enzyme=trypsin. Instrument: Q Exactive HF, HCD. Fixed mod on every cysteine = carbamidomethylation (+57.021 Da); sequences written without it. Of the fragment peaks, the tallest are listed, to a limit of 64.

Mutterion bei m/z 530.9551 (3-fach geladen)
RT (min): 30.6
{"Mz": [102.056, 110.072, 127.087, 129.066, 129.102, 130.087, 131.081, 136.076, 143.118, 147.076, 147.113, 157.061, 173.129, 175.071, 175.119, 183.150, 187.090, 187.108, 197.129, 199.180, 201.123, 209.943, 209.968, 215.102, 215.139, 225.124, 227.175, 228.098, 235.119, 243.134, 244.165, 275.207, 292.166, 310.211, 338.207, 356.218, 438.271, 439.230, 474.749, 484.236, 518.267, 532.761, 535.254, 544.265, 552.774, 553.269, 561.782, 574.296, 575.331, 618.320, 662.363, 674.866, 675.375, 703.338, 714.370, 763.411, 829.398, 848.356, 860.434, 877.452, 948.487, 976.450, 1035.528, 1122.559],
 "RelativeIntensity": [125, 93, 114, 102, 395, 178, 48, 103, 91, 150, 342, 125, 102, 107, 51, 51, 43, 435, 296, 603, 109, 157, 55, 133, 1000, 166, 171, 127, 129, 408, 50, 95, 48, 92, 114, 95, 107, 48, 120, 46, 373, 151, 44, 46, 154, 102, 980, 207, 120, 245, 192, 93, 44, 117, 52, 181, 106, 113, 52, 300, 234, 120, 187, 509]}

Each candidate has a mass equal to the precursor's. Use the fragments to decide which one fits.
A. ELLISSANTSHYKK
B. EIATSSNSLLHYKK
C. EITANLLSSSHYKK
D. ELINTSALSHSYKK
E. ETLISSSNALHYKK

Option A. b and y ion matches: 18 for A, 7 for B, 7 for C, 8 for D and 4 for E.

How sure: 99%
Labelled peaks:
* 102.06 = a1
* 110.07 = immonium H
* 129.10 = y1-18
* 130.09 = y1-17
* 136.08 = immonium Y
* 147.08 = internal-SS-28
* 147.11 = y1
* 157.06 = internal-SS-18
* 173.13 = internal-IS-28
* 175.07 = internal-SS
* 199.18 = internal-LL-28
* 201.12 = internal-IS
* 215.14 = a2
* 225.12 = b2-18
* 227.18 = internal-LL
* 243.13 = b2
* 275.21 = y2
* 292.17 = internal-YK
* 338.21 = b3-18
* 356.22 = b3
* 438.27 = y3
* 439.23 = y7(2+)
* 474.75 = y8(2+)
* 518.27 = y9(2+)
* 552.77 = y10-18(2+)
* 553.27 = y10-17(2+)
* 561.78 = y10(2+)
* 575.33 = y4
* 618.32 = y11(2+)
* 662.36 = y5
* 674.87 = y12(2+)
* 714.37 = b13-17(2+)
* 763.41 = y6
* 860.43 = y7-17
* 877.45 = y7
* 948.49 = y8
* 1035.53 = y9
* 1122.56 = y10